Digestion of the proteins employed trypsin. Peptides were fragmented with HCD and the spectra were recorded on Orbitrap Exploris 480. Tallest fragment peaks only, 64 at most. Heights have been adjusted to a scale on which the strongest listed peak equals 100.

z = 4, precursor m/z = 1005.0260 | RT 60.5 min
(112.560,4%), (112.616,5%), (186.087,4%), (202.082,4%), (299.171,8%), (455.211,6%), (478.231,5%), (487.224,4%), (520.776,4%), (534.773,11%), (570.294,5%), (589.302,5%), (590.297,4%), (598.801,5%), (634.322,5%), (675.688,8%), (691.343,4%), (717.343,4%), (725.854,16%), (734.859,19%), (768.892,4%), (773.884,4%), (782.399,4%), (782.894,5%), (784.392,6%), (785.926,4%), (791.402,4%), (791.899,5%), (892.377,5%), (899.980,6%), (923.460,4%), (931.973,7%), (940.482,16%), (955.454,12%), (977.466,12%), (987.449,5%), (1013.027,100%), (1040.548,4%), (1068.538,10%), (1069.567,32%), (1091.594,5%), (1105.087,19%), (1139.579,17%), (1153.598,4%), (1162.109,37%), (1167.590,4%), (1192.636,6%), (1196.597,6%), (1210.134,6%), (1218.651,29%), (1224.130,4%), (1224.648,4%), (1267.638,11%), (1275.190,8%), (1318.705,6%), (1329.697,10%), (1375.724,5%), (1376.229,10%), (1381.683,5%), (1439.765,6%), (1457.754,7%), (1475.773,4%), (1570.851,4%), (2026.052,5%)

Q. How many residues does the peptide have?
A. The peptide is 37 residues long.

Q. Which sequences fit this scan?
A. {"TNDRPSIGNLAGANSLLNALPEEVIQHTFNLKSQQAR": "high, 99%"}

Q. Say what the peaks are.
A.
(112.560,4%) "unknown", (112.616,5%) "unknown", (186.087,4%) "int AN", (202.082,4%) "int NS", (299.171,8%) "int NLA", (455.211,6%) "int PEEV", (478.231,5%) "b9++", (487.224,4%) "b4", (520.776,4%) "unknown", (534.773,11%) "b10++", (570.294,5%) "b11++", (589.302,5%) "y5", (590.297,4%) "b12-NH3++", (598.801,5%) "b12++", (634.322,5%) "b13++", (675.688,8%) "y17+++", (691.343,4%) "b14++", (717.343,4%) "unknown", (725.854,16%) "b15-H2O++", (734.859,19%) "b15++", (768.892,4%) "unknown", (773.884,4%) "unknown", (782.399,4%) "b16-H2O++", (782.894,5%) "b16-NH3++", (784.392,6%) "b7", (785.926,4%) "y13++", (791.402,4%) "b16++", (791.899,5%) "b16++ isotope", (892.377,5%) "unknown", (899.980,6%) "y15++", (923.460,4%) "unknown", (931.973,7%) "b19-NH3++", (940.482,16%) "b19++", (955.454,12%) "b9", (977.466,12%) "unknown", (987.449,5%) "unknown", (1013.027,100%) "y17++", (1040.548,4%) "a10", (1068.538,10%) "b10", (1069.567,32%) "y18++", (1091.594,5%) "y9", (1105.087,19%) "y19++", (1139.579,17%) "b11", (1153.598,4%) "y20-NH3++", (1162.109,37%) "y20++", (1167.590,4%) "unknown", (1192.636,6%) "y10", (1196.597,6%) "b12", (1210.134,6%) "y21-NH3++", (1218.651,29%) "y21++", (1224.130,4%) "b24++", (1224.648,4%) "unknown", (1267.638,11%) "b13", (1275.190,8%) "y22++", (1318.705,6%) "y23++", (1329.697,10%) "y11", (1375.724,5%) "y24++", (1376.229,10%) "y24++ isotope", (1381.683,5%) "b14", (1439.765,6%) "y26++", (1457.754,7%) "y12", (1475.773,4%) "unknown", (1570.851,4%) "y13", (2026.052,5%) "unknown"

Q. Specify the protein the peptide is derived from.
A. Glycinin G2 (GY2, P04405, Glycine max), residues 426 to 462.

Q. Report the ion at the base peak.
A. m/z 1013.027 represents y17++, namely the last 17 residues (PEEVIQHTFNLKSQQAR), charge 2+.

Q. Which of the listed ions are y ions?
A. y5, y9, y10, y11, y12, y13, y15, y17, y18, y19, y20, y21, y22, y23, y24 and y26.